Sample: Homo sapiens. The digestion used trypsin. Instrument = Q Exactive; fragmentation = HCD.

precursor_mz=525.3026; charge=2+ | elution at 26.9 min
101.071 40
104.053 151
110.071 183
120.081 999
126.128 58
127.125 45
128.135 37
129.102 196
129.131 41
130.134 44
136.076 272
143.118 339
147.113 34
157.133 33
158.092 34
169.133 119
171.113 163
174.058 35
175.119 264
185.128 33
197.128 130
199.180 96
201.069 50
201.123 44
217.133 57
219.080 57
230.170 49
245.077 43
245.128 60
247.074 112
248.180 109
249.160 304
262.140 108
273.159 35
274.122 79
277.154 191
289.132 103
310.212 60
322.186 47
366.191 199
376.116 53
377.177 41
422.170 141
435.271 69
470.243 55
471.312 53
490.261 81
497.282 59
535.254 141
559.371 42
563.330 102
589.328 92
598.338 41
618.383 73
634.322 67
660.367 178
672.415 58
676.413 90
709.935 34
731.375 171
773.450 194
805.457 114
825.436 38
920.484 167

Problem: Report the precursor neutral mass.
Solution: (m/z − 1.00728) × 2 = 1048.591 Da.

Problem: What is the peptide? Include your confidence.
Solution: LYLAVLSDR
Estimated confidence: near certain, 99%

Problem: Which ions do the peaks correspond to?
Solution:
136.076	imm(Y)
158.092	y1-17
175.119	y1
249.160	a2
277.154	b2
377.177	y3
490.261	y4
589.328	y5
660.367	y6
773.450	y7
Apparently also in the isolation window: MDELQLFR (2+, m/z 526.27): b2 247.074, y2 322.186, b3 376.116, y3 435.271, y4 563.330, y5 676.413, y6 805.457, y7 920.484